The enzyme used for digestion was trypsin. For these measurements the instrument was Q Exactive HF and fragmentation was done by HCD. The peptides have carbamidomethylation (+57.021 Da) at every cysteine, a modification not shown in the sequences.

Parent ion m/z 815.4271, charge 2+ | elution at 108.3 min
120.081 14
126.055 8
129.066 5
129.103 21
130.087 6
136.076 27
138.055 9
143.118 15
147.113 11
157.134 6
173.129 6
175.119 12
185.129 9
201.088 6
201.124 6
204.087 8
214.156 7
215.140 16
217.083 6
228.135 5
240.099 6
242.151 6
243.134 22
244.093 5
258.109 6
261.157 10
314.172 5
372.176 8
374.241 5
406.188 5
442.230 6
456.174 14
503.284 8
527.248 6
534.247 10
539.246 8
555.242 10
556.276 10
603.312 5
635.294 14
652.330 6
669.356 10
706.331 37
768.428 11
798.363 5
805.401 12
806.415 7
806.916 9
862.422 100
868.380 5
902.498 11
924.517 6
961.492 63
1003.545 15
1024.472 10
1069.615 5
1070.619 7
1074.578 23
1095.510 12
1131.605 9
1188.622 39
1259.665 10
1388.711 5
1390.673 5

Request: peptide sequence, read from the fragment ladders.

The precursor, m/z 815.4271 with charge state 2+, has neutral mass 1628.840 Da.

y series read C-terminus first; origin at water plus a proton (19.018):
y1 175.119: +156.101 = R
y3 406.188: +231.069 = possibly A + C(+57.02)
y? 534.247: +128.059 = possibly Q, or A + G
y? 635.294: +101.047 = T
y? 706.331: +71.037 = A
y? 805.401: +99.070 = V
y? 862.422: +57.021 = G
y? 961.492: +99.070 = V
y? 1074.578: +113.086 = L/I
y? 1188.622: +114.044 = N
From the final y ion to the whole peptide (MH+): 441.22 = an unread stretch

b series, read from the N-terminus, beginning at a proton (1.007):
b2 185.129: +184.122 = possibly A + L/I
b3 314.172: +129.043 = E
b4 442.230: +128.058 = Q
b5 556.276: +114.046 = N
b6 669.356: +113.080 = L/I
b7 768.428: +99.072 = V
b? 924.517: +156.089 = possibly R, or G + V

Result: [gap 184.122]EQNLVGVAT[gap 128.059][gap 231.069]R, incomplete where a mass is shown. Each L may be isoleucine.

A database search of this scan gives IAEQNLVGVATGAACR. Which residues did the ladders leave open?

Gap 184.122 -> IA (184.121)
Gap 128.059 -> GA (128.059)
Gap 231.069 -> AC[Carbamidomethyl] (231.068)
The whole peptide comes to 1628.830 Da, against 1628.840 measured.

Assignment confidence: confident
Marked peaks:
862.42,y9
961.49,y10
1188.62,y12
706.33,y7
1074.58,y11
635.29,y6
175.12,y1
805.40,y8
768.43,b7
669.36,b6
534.25,y5
556.28,b5
806.92,prec-NH3(2+)
185.13,b2
539.25,b5-NH3
806.42,prec-H2O(2+)
924.52,b9
652.33,b6-NH3
201.09,internal-AE
157.13,a2
240.10,internal-EQ-H2O
442.23,b4
258.11,internal-EQ
129.07,internal-GA
228.14,internal-NL
314.17,b3
406.19,y3